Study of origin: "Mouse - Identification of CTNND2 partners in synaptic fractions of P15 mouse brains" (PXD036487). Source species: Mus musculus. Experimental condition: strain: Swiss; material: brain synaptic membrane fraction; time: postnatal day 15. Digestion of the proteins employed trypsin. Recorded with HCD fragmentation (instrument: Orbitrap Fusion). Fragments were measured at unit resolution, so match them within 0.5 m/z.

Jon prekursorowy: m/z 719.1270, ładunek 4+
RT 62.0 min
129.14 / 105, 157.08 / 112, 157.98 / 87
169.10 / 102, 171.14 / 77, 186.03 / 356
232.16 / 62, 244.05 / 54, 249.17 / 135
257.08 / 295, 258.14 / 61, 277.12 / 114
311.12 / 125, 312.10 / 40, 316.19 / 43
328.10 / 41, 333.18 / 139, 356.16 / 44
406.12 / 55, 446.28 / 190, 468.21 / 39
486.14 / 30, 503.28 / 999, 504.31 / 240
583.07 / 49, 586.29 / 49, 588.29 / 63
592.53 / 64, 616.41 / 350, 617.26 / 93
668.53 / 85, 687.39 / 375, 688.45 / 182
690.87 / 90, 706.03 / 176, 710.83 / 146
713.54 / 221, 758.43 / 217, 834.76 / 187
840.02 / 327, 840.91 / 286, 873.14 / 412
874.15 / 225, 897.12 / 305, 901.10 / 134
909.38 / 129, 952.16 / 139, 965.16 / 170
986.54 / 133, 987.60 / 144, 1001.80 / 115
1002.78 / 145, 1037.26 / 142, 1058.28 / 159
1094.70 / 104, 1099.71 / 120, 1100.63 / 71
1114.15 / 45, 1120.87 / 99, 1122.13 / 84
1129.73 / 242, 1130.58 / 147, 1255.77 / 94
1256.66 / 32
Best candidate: ANAVDQSHLHDSSQKGVIDLAALGITGR (firm, 99%)
Molecular formula: C121H201N39O42; Calculated monoisotopic mass: 2872.4791 Da; Matched intensity: 62%; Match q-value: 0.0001; Organism: Mus musculus; Measured neutral mass: 2872.479 Da; Order not shown by the fragments: A1-N2, D5-S7, H8-H10, D11-K15, G16-V17, G27-R28
Explained peaks:
y(5)	503.28
y(25)³⁺	873.14
y(7)	687.39
b(2)	186.03
y(6)	616.41
y(24)³⁺	840.02
y(26)³⁺	897.12
b(3)	257.08
b(22)²⁺	1129.73
y(5) iso1	504.31
y(8)	758.43
y(4)	446.28
y(7) iso1	688.45
b(20)³⁺	706.03
y(3)	333.18
y(18)²⁺	901.10
y(10)	986.54
y(11)	1099.71
y(1)-H2O	157.08
b(3)²⁺	129.14
y(21)²⁺	1094.70
b(2)-NH3	169.10
y(13)	1255.77
y(6) iso1	617.26
b(19)³⁺	668.53
y(11) iso1	1100.63
y(2)	232.16
b(4)	356.16
y(3)-NH3	316.19
a(4)	328.10
y(13) iso1	1256.66